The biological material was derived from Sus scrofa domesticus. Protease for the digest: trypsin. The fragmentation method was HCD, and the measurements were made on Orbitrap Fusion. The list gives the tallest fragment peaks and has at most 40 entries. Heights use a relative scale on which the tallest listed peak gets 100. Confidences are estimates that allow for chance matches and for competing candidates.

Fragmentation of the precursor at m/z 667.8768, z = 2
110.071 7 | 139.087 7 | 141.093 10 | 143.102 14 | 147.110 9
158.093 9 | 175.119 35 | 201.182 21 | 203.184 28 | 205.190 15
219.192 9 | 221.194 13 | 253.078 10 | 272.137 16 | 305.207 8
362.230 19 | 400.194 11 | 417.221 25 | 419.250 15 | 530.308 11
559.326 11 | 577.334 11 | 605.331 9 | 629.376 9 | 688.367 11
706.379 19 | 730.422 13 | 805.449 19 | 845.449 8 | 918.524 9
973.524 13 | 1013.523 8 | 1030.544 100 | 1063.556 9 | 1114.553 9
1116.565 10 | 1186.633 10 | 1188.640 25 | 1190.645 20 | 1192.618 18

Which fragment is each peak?
y1 175.12
y3 417.22
y4 530.31
y5 629.38
y6 730.42
y8 973.52
b1 362.23
b2 419.25
b3 605.33
b4 706.38
b5 805.45
b6 918.52
y1-NH3 158.09
y2-NH3 272.14
y3-NH3 400.19
b4-H2O 688.37
a3 577.33

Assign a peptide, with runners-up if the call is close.
(+304.21)-GGWTVIQNR (confidence 0.99)

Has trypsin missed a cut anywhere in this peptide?
None.

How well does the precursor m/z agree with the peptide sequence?
We calculate m/z 667.8777, so the error is -1.4 ppm.

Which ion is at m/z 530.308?
That peak, m/z 530.308, is y4: the last 4 residues (IQNR), charge 1+.

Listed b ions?
b1, b2, b3, b4, b5 and b6.